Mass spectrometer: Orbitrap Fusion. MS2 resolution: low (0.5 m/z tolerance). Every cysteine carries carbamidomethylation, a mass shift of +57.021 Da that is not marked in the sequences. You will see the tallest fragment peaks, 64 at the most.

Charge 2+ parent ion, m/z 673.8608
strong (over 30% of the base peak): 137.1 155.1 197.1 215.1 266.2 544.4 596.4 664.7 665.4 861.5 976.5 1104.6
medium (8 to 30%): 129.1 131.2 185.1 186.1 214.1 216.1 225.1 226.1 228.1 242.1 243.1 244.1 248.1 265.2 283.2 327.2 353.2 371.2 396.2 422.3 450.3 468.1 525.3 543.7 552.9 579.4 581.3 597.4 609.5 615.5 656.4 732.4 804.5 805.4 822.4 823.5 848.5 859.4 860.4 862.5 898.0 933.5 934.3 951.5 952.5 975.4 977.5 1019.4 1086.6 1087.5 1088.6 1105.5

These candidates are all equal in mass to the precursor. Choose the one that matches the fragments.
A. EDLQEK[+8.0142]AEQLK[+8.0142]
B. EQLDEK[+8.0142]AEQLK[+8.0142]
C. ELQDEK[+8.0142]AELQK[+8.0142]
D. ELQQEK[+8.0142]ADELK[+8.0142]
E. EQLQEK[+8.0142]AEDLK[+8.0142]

ELQDEK[+8.0142]AELQK[+8.0142], choice C. Match counts for b and y ions: 10 for A, 12 for B, 16 for C, 9 for D and 6 for E.

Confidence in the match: 0.99
Ion assignments: {"155.1": "y1", "283.2": "y2", "396.2": "y3", "525.3": "y4", "596.4": "y5", "732.4": "y6", "861.5": "y7", "976.5": "y8", "1104.6": "y9", "552.9": "y9^2", "609.5": "y10^2", "243.1": "b2", "371.2": "b3", "822.4": "b7", "951.5": "b8", "137.1": "y1-18", "265.2": "y2-18", "266.2": "y2-17", "1086.6": "y9-18", "1087.5": "y9-17", "225.1": "b2-18", "353.2": "b3-18", "468.1": "b4-18", "933.5": "b8-18", "215.1": "a2", "664.7": "parent-18^2", "597.4": "y5+i", "862.5": "y7+i", "934.3": "b8-18+i", "952.5": "b8+i", "977.5": "y8+i", "1088.6": "y9-17+i", "1105.5": "y9+i"}